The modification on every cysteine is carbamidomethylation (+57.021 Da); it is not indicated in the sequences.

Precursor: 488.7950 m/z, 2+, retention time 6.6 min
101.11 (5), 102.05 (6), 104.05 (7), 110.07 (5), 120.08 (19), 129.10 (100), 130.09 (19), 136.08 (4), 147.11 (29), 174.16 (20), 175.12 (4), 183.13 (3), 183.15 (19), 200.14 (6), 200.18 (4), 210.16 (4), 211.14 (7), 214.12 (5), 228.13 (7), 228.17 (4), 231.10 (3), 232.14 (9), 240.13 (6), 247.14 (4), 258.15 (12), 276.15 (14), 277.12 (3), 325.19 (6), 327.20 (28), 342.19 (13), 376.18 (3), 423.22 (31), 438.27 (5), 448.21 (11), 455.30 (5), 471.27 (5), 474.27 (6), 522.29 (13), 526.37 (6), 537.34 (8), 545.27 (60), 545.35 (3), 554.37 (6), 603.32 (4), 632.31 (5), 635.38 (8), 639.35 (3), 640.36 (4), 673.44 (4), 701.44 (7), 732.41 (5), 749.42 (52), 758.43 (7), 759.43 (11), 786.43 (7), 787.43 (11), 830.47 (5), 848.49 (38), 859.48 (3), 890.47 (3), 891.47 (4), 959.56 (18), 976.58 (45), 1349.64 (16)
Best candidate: KVNLVFEK
Chance of being right: 0.99
Mods: none
Molecular formula: C46H77N11O12
Calculated monoisotopic mass: 975.5753 Da
Error: +0.1 ppm
Share of listed intensity explained: 63%
Observed mass: 975.575 Da
Order taken from the database: none
Peak labels:
101.11 5 a1
102.05 6 imm E
104.05 7 ?
110.07 5 ?
120.08 19 imm F
129.10 100 y1-H2O
130.09 19 y1-NH3
136.08 4 ?
147.11 29 y1
174.16 20 ?
175.12 4 ?
183.13 3 ?
183.15 19 ?
200.14 6 ?
200.18 4 a2
210.16 4 b2-H2O
211.14 7 b2-NH3
214.12 5 ?
228.13 7 ?
228.17 4 b2
231.10 3 ?
232.14 9 ?
240.13 6 ?
247.14 4 ?
258.15 12 y2-H2O
276.15 14 y2
277.12 3 ?
325.19 6 b3-NH3
327.20 28 internal-VNL
342.19 13 ?
376.18 3 internal-VFE
423.22 31 y3
438.27 5 b4-NH3
448.21 11 ?
455.30 5 b4
471.27 5 ?
474.27 6 internal-NLVF
522.29 13 y4
526.37 6 a5
537.34 8 b5-NH3
545.27 60 ?
545.35 3 ?
554.37 6 b5
603.32 4 ?
632.31 5 ?
635.38 8 y5
639.35 3 ?
640.36 4 ?
673.44 4 a6
701.44 7 b6
732.41 5 ?
749.42 52 y6
758.43 7 ?
759.43 11 ?
786.43 7 ?
787.43 11 ?
830.47 5 b7
848.49 38 y7
859.48 3 ?
890.47 3 ?
891.47 4 ?
959.56 18 ?
976.58 45 p
1349.64 16 ?

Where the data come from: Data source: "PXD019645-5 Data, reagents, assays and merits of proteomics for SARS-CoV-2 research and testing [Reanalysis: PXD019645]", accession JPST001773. The peptides come from proteins digested with trypsin. Instrument for these spectra: Orbitrap Fusion Lumos.